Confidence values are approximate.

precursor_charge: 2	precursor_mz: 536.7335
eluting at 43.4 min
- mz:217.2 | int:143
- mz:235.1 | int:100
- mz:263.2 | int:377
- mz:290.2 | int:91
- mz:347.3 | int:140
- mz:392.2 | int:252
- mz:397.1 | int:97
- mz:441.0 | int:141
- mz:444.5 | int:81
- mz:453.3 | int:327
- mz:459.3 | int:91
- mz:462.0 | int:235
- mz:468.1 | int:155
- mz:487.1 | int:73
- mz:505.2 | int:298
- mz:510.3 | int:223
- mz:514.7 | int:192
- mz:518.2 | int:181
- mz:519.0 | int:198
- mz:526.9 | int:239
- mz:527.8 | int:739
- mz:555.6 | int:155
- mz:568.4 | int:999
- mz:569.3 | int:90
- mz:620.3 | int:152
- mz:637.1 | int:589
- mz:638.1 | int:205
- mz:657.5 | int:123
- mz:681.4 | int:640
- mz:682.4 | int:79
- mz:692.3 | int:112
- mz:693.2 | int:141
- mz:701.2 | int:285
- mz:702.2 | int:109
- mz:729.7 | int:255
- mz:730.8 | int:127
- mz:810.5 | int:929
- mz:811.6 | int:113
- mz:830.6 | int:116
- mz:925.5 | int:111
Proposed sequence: FDELDYDR
Assignment confidence: very strong, 99%
Molecular formula: C47H65N11O18
Calculated mass: 1071.4509 Da
Matched intensity: 55%
Bond coverage: 6 of 7
Neutral mass: 1071.452 Da
Fragment ions: y2 290.2 | y3 453.3 | y4 568.4 | y5 681.4 | y6 810.5 | y7 925.5 | b2 263.2 | b3 392.2 | b4 505.2 | b5 620.3 | b4-H2O 487.1 | a2 235.1 | precursor-H2O 2+ 527.8 | y4 isotope 569.3 | y5 isotope 682.4 | y6 isotope 811.6

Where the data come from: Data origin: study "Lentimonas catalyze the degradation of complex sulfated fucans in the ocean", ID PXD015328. Experimental condition: organism: Lentimonas sp; material: cells; extract: soluble proteins, in-gel tryptic digest. Digestion protease: trypsin. Tandem mass spectra were obtained on LTQ Orbitrap by means of CID fragmentation. Low-resolution MS/MS; allow 0.5 m/z on fragment masses.